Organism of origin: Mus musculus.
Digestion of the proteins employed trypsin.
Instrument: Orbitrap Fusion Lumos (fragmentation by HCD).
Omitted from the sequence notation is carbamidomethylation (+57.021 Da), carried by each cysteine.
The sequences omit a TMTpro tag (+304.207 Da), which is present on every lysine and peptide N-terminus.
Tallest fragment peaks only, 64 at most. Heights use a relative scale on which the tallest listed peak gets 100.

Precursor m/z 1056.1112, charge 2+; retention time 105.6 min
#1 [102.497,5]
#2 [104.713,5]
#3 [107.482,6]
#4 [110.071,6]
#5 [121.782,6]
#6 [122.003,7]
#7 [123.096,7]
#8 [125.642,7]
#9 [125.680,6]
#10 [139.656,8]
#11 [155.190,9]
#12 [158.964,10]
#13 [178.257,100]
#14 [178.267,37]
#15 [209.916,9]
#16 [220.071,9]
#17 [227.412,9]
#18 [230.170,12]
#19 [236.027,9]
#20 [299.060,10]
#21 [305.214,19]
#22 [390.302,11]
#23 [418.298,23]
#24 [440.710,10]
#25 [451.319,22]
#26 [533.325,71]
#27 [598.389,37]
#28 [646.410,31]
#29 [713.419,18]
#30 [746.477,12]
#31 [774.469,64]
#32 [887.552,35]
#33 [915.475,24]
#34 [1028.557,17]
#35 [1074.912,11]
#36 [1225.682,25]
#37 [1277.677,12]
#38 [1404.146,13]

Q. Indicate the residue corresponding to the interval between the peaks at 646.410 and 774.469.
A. With a residue mass of 128.059, glutamine (Q) matches the gap of 128.059.

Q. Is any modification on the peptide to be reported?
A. No.

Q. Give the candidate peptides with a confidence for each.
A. LDIQLPVISDDFK, probability 90%

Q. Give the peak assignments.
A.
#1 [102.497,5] [unknown]
#2 [104.713,5] [unknown]
#3 [107.482,6] [unknown]
#4 [110.071,6] [unknown]
#5 [121.782,6] [unknown]
#6 [122.003,7] [unknown]
#7 [123.096,7] [unknown]
#8 [125.642,7] [unknown]
#9 [125.680,6] [unknown]
#10 [139.656,8] [unknown]
#11 [155.190,9] [unknown]
#12 [158.964,10] [unknown]
#13 [178.257,100] [unknown]
#14 [178.267,37] [unknown]
#15 [209.916,9] [unknown]
#16 [220.071,9] [unknown]
#17 [227.412,9] [unknown]
#18 [230.170,12] [unknown]
#19 [236.027,9] [unknown]
#20 [299.060,10] [unknown]
#21 [305.214,19] [intact tag]
#22 [390.302,11] [a1]
#23 [418.298,23] [b1]
#24 [440.710,10] [unknown]
#25 [451.319,22] [y1]
#26 [533.325,71] [b2]
#27 [598.389,37] [y2]
#28 [646.410,31] [b3]
#29 [713.419,18] [y3]
#30 [746.477,12] [a4]
#31 [774.469,64] [b4]
#32 [887.552,35] [b5]
#33 [915.475,24] [y5]
#34 [1028.557,17] [y6]
#35 [1074.912,11] [unknown]
#36 [1225.682,25] [unknown]
#37 [1277.677,12] [unknown]
#38 [1404.146,13] [unknown]

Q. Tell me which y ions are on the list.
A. y1, y2, y3, y5 and y6.